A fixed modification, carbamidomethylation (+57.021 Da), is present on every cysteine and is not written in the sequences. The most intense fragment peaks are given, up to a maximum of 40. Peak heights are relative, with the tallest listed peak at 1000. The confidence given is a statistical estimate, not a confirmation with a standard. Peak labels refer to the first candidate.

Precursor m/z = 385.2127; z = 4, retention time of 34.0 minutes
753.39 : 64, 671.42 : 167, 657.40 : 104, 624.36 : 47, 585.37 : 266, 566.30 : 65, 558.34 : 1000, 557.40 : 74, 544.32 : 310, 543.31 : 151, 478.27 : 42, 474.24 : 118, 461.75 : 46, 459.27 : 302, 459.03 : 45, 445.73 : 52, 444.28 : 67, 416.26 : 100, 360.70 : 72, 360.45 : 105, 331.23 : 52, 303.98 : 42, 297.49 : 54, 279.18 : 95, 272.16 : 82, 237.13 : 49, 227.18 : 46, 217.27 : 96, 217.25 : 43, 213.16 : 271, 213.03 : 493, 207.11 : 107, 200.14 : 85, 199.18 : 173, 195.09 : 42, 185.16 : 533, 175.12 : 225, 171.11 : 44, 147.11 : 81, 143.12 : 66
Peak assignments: y1 (175.12) | y3 (416.26) | y5 (624.36) | y6 (753.39) | y7^2 (445.73) | y7^3 (297.49) | y8^2 (474.24) | y10^2 (566.30) | y13^4 (360.45) | b2 (237.13) | b5 (478.27) | y13^4 M+1 (360.70)
Peptide call: VHGLALGHEAHLQR
Probability: 90%
Runners-up: -
Modifications: none
Chemical formula: C67H108N24O18
Theoretical neutral mass: 1536.8273 Da
Precursor error: -3.7 ppm
Explained intensity: 17%
Bond coverage: 10 of 13
Protein match: Elastin microfibril interfacer 3 (EMILIN3, F1N2E4)
Protein's organism: Bos taurus
Neutral mass: 1536.822 Da

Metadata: Material from Bos taurus was analysed. The sample: material: testes parenchyma. Proteins were proteolysed with trypsin. The instrument in this experiment was Q Exactive; ions were fragmented by HCD.